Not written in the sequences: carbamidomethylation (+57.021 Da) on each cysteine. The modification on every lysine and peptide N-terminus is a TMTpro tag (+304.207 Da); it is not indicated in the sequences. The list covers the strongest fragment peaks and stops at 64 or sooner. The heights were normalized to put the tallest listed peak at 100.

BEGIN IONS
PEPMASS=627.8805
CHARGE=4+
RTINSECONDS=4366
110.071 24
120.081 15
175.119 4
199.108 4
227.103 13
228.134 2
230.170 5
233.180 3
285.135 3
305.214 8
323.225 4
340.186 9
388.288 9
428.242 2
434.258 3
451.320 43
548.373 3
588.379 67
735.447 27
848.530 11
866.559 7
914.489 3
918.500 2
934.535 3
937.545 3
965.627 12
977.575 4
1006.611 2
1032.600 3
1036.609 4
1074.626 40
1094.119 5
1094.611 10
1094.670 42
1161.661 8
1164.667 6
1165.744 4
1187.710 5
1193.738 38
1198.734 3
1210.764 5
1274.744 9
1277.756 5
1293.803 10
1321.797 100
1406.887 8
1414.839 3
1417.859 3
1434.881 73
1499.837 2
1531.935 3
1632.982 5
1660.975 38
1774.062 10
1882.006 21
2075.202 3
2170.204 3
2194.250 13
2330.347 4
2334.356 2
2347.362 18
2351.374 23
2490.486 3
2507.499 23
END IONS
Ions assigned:
  451.32 y1
  588.38 y2
  735.45 y3
  848.53 y4
  977.58 y5
  1074.63 y6
  1187.71 y7
  1414.84 y9
  434.26 b1
  866.56 b2
  965.63 b3
  1094.67 b4
  1193.74 b5
  1321.80 b6
  1434.88 b7
  1531.94 b8
  1660.98 b9
  1774.06 b10
  1417.86 b7-NH3
  1165.74 a5
  1293.80 a6
  1406.89 a7
  1632.98 a9
  199.11 internal PE-CO
  227.10 internal PE
  228.13 internal VQ
  285.14 internal FH
  340.19 internal LPE
  110.07 imm(H)
  120.08 imm(F)
  305.21 cleaved tag
What it could be:
1. EKVEVQLPELFHK | 0.99
Molecular formula: C98[13C]21H193N21[15N]6O30; Monoisotopic mass: 2507.4933 Da; Bonds covered: 12 of 12; Protein's organism: Rattus norvegicus; Neutral mass: 2507.493 Da; Order not shown by the fragments: none

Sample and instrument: The sample analysed here came from Rattus norvegicus. Sample conditions: material: hippocampus; time: aged (70 weeks old at start); tmt mix: ethanol gavage and water gavage rats; fraction: 11. Digestion of the proteins employed trypsin. Mass spectrometer used: Q Exactive HF.